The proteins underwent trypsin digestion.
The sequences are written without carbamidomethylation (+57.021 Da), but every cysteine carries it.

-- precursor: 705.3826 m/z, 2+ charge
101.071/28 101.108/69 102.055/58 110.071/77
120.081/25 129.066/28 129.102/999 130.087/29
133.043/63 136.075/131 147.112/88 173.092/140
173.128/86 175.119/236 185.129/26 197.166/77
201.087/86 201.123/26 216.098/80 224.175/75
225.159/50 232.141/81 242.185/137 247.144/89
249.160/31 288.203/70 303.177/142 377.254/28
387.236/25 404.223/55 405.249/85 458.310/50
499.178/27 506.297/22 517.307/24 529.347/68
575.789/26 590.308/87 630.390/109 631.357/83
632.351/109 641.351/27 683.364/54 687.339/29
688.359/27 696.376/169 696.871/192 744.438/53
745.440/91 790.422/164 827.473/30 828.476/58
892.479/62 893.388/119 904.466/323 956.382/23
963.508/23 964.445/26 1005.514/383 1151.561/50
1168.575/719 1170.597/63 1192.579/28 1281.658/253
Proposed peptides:
1. KLYTNCTAAVLR - 0.99
Modified residues: only the fixed ones
Monoisotopic mass: 1408.7497 Da
Explained intensity: 55%
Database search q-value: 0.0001
Order not fixed by the main ion series: A9-V10
Peak assignments: a1 at 101.11; imm C(cam) at 133.04; imm Y at 136.08; internal TA at 173.09; y1 at 175.12; internal TN at 216.10; b2-H2O at 224.18; b2-NH3 at 225.16; b2 at 242.19; y2 at 288.20; a3 at 377.25; b3-H2O at 387.24; b3 at 405.25; y4 at 458.31; b4 at 506.30; y5 at 529.35; y10-H2O^2 at 575.79; y6 at 630.39; parent-H2O^2 at 696.38; parent-NH3^2 at 696.87; y7 at 790.42; y8 at 904.47; y9 at 1005.51; y10-NH3 at 1151.56; y10 at 1168.58; y11 at 1281.66